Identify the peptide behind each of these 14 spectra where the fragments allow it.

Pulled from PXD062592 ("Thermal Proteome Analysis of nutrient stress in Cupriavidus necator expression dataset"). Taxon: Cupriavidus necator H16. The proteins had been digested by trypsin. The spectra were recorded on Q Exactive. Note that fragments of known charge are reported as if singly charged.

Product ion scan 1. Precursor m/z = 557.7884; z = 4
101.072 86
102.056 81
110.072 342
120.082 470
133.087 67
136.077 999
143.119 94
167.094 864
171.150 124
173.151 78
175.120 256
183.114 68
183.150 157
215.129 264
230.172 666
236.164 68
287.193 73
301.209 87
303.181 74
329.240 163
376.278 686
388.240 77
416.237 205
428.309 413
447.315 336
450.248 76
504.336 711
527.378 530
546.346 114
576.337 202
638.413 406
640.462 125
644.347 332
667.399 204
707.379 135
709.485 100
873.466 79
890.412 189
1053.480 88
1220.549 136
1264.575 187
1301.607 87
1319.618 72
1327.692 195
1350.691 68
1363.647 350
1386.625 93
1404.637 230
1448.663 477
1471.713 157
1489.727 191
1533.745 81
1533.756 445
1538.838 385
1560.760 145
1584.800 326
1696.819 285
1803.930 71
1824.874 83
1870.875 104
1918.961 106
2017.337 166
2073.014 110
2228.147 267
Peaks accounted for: no assignments
Putative peptide: none found

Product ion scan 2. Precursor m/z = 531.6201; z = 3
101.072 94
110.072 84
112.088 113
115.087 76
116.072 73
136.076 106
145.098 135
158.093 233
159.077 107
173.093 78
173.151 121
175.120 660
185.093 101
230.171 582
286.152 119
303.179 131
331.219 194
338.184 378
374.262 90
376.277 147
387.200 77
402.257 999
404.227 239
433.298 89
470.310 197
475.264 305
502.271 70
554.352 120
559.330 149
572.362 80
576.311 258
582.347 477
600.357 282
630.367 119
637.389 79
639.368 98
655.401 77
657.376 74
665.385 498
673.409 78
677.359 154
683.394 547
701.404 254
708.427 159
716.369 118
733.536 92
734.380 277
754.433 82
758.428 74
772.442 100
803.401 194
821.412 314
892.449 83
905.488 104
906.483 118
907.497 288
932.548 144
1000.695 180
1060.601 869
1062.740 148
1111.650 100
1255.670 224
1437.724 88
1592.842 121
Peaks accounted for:
175.120 → y1
303.179 → y3
404.227 → y4
475.264 → y5
576.311 → y6
677.359 → y7
734.380 → y8
821.412 → y9
892.449 → y10
331.219 → b1
402.257 → b2
600.357 → b4
701.404 → b5
772.442 → b6
158.093 → y1-NH3
286.152 → y3-NH3
387.200 → y4-NH3
716.369 → y8-H2O
803.401 → y9-H2O
582.347 → b4-H2O
683.394 → b5-H2O
754.433 → b6-H2O
374.262 → a2
572.362 → a4
673.409 → a5
1592.842 → precursor
145.098 → internal-TA-CO
159.077 → internal-AS
173.093 → internal-TA
112.088 → immonium R-NH3
230.171 → whole tag
Putative peptide: (+229.16)-TAPTTASGTTATGAR (confident, 99%)
Residues whose order the peaks leave open: P3-T4, G13-A14

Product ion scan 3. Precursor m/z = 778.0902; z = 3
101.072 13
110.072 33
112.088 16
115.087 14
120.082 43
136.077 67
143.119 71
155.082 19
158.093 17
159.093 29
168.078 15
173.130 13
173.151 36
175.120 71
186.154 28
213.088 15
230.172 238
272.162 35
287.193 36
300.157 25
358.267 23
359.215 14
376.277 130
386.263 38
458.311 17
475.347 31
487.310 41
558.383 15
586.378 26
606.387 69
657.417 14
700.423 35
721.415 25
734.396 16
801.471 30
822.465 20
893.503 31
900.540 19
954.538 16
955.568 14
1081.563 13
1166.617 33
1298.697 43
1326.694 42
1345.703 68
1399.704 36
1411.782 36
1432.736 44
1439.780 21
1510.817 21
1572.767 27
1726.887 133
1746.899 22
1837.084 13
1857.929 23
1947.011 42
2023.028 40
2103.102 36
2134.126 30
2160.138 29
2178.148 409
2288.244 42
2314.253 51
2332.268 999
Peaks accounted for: no assignments
Putative peptide: none found

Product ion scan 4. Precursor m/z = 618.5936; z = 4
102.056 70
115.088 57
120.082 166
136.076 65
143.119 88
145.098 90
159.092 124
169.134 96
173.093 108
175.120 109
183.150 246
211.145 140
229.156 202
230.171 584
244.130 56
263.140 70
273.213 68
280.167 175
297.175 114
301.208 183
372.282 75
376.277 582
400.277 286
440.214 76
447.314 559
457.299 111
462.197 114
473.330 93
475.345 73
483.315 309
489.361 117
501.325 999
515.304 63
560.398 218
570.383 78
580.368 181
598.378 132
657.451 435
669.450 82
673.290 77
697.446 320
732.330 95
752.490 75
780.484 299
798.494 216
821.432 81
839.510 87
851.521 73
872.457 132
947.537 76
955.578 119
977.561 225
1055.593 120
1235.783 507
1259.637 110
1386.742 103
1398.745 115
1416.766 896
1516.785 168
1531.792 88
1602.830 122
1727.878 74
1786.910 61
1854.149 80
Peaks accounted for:
376.277 → y1
447.314 → y2
560.398 → y3
657.451 → y4
955.578 → y7
1416.766 → y11
1531.792 → y12
1602.830 → y13
301.208 → b1
400.277 → b2
501.325 → b3
598.378 → b4
697.446 → b5
798.494 → b6
1055.593 → b9
1516.785 → b13
1727.878 → b15
1398.745 → y11-H2O
483.315 → b3-H2O
580.368 → b4-H2O
780.484 → b6-H2O
851.521 → b7-H2O
273.213 → a1
372.282 → a2
473.330 → a3
570.383 → a4
669.450 → a5
145.098 → internal-TA-CO
173.093 → internal-TA
183.150 → internal-PL-CO
211.145 → internal-PL
244.130 → internal-TAA
440.214 → internal-DPLN
462.197 → internal-PLND(+21.98)
673.290 → internal-PLND(+21.98)PN
230.171 → whole tag
Putative peptide: (+229.16)-AVTPVTAADPLNDPNSPLAK(+229.16) plus a sodium ion in place of a proton (+21.982 Da), site not determined (probable, 90%)

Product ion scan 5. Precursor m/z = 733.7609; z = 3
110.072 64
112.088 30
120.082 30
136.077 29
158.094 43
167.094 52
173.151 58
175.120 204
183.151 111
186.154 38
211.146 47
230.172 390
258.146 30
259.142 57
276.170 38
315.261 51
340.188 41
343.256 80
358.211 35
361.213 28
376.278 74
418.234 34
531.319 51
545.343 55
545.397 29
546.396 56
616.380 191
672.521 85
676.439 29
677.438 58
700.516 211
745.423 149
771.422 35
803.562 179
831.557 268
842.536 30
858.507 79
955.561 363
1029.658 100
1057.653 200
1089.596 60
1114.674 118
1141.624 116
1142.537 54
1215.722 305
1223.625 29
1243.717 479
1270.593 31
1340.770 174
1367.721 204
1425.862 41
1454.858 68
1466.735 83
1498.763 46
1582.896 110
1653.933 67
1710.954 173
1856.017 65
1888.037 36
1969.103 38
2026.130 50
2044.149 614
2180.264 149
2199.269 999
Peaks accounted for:
175.120 → y1
276.170 → y2
545.343 → y5
616.380 → y6
745.423 → y7
858.507 → y8
955.561 → y9
1141.624 → y11
1367.721 → y13
1498.763 → y14
1856.017 → y15
343.256 → b1
700.516 → b2
831.557 → b3
1057.653 → b5
1114.674 → b6
1243.717 → b7
1340.770 → b8
1582.896 → b10
1653.933 → b11
1710.954 → b12
158.094 → y1-NH3
259.142 → y2-NH3
358.211 → y3-NH3
315.261 → a1
672.521 → a2
803.562 → a3
1029.658 → a5
1215.722 → a7
183.151 → internal-PI-CO
211.146 → internal-PI
340.188 → internal-EPI
112.088 → immonium R-NH3
230.172 → whole tag
Putative peptide: (+229.16)-LK(+229.16)MPEGEPIEAGIVTR at M+1 (confident, 99%)
Residues whose order the peaks leave open: P4-E5, I13-V14

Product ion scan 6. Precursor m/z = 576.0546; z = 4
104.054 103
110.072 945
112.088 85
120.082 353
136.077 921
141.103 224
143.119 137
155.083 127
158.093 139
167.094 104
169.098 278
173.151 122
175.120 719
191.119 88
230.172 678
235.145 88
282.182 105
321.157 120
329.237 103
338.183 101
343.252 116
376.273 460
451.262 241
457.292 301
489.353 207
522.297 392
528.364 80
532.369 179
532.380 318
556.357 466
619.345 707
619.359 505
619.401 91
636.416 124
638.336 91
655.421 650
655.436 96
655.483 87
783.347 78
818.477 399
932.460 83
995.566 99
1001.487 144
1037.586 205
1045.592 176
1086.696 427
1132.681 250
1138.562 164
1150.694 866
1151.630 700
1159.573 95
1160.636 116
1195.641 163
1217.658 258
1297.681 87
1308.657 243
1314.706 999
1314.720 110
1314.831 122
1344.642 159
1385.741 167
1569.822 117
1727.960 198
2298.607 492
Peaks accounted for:
175.120 → y1
338.183 → y2
451.262 → y3
522.297 → y4
619.359 → y5
1001.487 → b9
1138.562 → b10
1308.657 → b12
158.093 → y1-NH3
321.157 → y2-NH3
104.054 → immonium M
110.072 → immonium H
136.077 → immonium Y
Putative peptide: NDGHTLLIHHIGMATAPALYR (likely, 80%); else other (unlikely, 20%)

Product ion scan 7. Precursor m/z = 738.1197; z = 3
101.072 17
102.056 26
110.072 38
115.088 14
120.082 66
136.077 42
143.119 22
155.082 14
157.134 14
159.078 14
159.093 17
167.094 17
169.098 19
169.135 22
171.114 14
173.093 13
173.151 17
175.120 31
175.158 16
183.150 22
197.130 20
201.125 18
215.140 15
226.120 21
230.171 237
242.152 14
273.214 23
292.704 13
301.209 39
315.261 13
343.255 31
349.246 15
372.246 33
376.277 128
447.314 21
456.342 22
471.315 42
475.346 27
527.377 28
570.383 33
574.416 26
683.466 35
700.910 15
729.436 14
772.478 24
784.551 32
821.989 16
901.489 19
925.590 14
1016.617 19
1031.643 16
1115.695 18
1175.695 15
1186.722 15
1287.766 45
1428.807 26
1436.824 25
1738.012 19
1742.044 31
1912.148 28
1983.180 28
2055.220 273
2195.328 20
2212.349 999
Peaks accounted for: no assignments
Putative peptide: unidentified

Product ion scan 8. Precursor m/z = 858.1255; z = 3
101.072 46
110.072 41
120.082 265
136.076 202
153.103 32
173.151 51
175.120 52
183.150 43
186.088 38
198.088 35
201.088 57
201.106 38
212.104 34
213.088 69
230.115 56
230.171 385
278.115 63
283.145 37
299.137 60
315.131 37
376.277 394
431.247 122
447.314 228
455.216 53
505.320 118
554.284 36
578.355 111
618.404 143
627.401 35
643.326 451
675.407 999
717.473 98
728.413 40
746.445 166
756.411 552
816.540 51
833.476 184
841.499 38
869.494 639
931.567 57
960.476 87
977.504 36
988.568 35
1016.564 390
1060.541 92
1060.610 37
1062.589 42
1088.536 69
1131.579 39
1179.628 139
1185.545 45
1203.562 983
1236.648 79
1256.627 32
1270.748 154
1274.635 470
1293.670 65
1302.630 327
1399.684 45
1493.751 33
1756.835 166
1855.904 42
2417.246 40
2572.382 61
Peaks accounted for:
376.277 → y1
505.320 → y2
618.404 → y3
717.473 → y4
816.540 → y5
931.567 → y6
1060.610 → y7
1270.748 → y9
960.476 → b7
1088.536 → b8
1203.562 → b9
1302.630 → b10
1399.684 → b11
1756.835 → b14
1855.904 → b15
1185.545 → b9-H2O
1060.541 → a8
1274.635 → a10
2572.382 → precursor
455.216 → internal-PLED
554.284 → internal-PLEDV
101.072 → immonium Q
110.072 → immonium H
120.082 → immonium F
230.171 → whole tag
Putative peptide: (+229.16)-TGSSGFH(+57.02)QDVPLEDVVIEK(+229.16) (likely, 65%); else other (unlikely, 35%)

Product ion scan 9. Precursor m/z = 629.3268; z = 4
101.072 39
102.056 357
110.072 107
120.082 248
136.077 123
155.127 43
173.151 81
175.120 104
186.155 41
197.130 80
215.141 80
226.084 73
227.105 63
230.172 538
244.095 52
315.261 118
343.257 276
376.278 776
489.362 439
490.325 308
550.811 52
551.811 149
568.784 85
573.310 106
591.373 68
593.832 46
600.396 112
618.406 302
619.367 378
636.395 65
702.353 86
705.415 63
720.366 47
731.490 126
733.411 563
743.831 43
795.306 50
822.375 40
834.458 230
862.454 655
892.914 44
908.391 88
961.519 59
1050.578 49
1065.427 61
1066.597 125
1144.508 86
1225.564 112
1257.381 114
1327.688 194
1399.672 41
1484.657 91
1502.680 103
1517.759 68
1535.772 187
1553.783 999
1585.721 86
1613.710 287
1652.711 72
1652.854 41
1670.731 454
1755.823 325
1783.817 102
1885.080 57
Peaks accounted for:
376.278 → y1
489.362 → y2
618.406 → y3
731.490 → y4
1553.783 → y11
1652.854 → y12
343.257 → b1
490.325 → b2
619.367 → b3
733.411 → b4
862.454 → b5
961.519 → b6
1225.564 → b8
1613.710 → b11
1670.731 → b12
1783.817 → b13
600.396 → y3-H2O
1535.772 → y11-H2O
1652.711 → b12-H2O
315.261 → a1
591.373 → a3
705.415 → a4
834.458 → a5
1585.721 → a11
1755.823 → a13
197.130 → internal-VP
226.084 → internal-EN-H2O
244.095 → internal-EN
101.072 → immonium Q
102.056 → immonium E
120.082 → immonium F
230.172 → whole tag
Putative peptide: (+229.16)-LFENEVPEMEQGLLEIK(+229.16) + a calcium ion in place of two protons (+37.947 Da) (site open) (probable, 90%)

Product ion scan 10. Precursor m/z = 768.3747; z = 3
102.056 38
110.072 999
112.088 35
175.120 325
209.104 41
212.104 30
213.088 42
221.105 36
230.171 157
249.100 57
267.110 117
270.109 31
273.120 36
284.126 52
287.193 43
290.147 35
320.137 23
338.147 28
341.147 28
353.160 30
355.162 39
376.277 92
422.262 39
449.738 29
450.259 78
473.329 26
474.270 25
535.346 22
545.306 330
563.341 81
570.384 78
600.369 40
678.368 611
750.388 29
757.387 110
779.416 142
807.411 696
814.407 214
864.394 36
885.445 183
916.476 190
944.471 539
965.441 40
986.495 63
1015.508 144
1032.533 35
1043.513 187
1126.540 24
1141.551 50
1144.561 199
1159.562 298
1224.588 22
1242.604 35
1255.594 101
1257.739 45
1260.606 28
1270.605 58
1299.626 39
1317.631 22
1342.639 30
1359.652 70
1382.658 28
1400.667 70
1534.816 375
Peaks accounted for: no assignments
Putative peptide: no confident match

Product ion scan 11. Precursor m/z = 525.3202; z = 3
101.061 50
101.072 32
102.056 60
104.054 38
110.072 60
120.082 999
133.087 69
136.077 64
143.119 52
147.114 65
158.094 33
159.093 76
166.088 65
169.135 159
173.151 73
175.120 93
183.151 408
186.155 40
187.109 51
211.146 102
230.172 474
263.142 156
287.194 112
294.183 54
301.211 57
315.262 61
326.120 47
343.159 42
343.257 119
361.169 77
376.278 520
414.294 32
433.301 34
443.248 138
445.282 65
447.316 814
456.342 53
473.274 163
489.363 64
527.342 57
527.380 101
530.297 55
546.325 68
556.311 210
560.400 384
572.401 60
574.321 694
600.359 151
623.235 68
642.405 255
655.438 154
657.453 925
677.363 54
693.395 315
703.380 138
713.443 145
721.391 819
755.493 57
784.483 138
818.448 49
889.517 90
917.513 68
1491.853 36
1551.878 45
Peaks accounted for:
376.278 → y1
447.316 → y2
560.400 → y3
657.453 → y4
287.194 → b1
473.274 → b2
574.321 → b3
721.391 → b4
818.448 → b5
917.513 → b6
556.311 → b3-H2O
703.380 → b4-H2O
445.282 → a2
546.325 → a3
693.395 → a4
889.517 → a6
183.151 → internal-PL-CO
211.146 → internal-PL
294.183 → internal-PVP
120.082 → immonium F
159.093 → immonium W
230.172 → whole tag
Putative peptide: (+229.16)-GWTFPVPLAK(+229.16) (confident, 99%)
Residues whose order the peaks leave open: none

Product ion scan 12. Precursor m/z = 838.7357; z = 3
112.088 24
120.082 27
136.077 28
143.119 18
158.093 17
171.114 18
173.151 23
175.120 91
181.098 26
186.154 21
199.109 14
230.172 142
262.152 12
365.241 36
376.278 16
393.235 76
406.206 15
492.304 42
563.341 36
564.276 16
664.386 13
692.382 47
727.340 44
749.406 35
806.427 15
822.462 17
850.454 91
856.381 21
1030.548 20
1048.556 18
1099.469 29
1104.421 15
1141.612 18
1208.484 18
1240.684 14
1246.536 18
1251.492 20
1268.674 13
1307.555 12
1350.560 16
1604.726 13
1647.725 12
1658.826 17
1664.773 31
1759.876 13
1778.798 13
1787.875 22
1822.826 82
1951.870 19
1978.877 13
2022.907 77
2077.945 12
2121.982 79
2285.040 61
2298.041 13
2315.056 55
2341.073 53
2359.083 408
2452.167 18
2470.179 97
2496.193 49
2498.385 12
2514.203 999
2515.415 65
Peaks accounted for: no assignments
Putative peptide: no confident match

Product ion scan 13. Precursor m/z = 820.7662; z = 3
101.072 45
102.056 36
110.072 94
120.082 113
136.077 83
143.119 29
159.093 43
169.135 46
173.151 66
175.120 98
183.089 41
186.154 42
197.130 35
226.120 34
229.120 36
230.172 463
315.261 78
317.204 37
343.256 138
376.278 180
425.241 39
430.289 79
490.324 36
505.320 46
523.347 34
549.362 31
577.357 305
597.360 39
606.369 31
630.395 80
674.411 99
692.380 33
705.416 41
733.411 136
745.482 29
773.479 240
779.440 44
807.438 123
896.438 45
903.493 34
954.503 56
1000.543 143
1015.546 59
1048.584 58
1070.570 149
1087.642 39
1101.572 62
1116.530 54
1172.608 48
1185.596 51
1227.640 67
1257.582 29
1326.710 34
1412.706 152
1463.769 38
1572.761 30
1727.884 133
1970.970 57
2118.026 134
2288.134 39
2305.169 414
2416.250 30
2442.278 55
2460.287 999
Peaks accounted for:
376.278 → y1
505.320 → y2
606.369 → y3
1048.584 → y9
1185.596 → y10
1727.884 → y15
1970.970 → y18
2118.026 → y19
343.256 → b1
490.324 → b2
733.411 → b5
1015.546 → b8
1412.706 → b11
315.261 → a1
705.416 → a5
2460.287 → precursor
102.056 → immonium E
120.082 → immonium F
230.172 → whole tag
Putative peptide: (+229.16)-LFGGEPANFLDVGGGATTEK(+229.16), carrying a sodium ion in place of a proton (+21.982 Da) at an undetermined site (possible, 40%); else other (possible, 60%)

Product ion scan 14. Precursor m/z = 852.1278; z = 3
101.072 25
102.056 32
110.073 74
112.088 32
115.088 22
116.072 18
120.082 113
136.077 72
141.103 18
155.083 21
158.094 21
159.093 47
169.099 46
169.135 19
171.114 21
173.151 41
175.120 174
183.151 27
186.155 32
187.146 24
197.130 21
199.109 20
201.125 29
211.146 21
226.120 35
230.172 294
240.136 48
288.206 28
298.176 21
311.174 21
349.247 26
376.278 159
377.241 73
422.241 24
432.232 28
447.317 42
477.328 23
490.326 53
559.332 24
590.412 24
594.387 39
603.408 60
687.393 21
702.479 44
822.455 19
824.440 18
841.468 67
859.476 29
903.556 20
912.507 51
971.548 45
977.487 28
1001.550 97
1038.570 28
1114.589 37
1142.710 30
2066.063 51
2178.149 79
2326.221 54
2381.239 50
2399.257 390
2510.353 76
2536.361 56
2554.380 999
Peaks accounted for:
175.120 → y1
1114.589 → y10
2178.149 → y20
377.241 → b1
490.326 → b2
603.408 → b3
702.479 → b4
903.556 → b6
158.094 → y1-NH3
349.247 → a1
2554.380 → precursor
101.072 → immonium Q
102.056 → immonium E
112.088 → immonium R-NH3
120.082 → immonium F
230.172 → whole tag
Putative peptide: (+229.16)-FLIVSNLATETPQSIITGNER and a sodium ion in place of a proton (+21.982 Da), position not fixed by the fragments (possible, 40%); else other (possible, 60%)